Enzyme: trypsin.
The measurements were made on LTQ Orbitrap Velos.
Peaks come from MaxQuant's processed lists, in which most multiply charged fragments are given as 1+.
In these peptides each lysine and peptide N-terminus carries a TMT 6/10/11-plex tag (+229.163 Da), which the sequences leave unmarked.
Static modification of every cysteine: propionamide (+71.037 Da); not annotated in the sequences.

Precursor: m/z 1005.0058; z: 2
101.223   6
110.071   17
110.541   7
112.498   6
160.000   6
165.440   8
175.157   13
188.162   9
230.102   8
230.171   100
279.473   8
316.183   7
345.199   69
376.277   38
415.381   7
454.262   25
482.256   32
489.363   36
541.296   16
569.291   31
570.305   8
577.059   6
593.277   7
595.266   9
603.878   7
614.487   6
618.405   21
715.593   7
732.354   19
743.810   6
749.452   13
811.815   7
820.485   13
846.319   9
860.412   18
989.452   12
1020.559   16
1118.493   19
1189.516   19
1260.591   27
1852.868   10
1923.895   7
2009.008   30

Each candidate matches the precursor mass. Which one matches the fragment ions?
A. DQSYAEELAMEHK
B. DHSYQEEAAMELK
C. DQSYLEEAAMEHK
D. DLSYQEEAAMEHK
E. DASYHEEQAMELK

Answer: B (DHSYQEEAAMELK). b and y ions with a match: 2 for A, 16 for B, 2 for C, 2 for D and 9 for E.

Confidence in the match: very strong, 99%
Assigned peaks:
110.071,imm. H
230.171,tag ion
345.199,b1
376.277,y1
454.262,a2
482.256,b2
489.363,y2
541.296,a3
569.291,b3
595.266,b8++
618.405,y3
732.354,b4
749.452,y4
820.485,y5
860.412,b5
989.452,b6
1020.559,y7
1118.493,b7
1189.516,b8
1260.591,b9
2009.008,precursor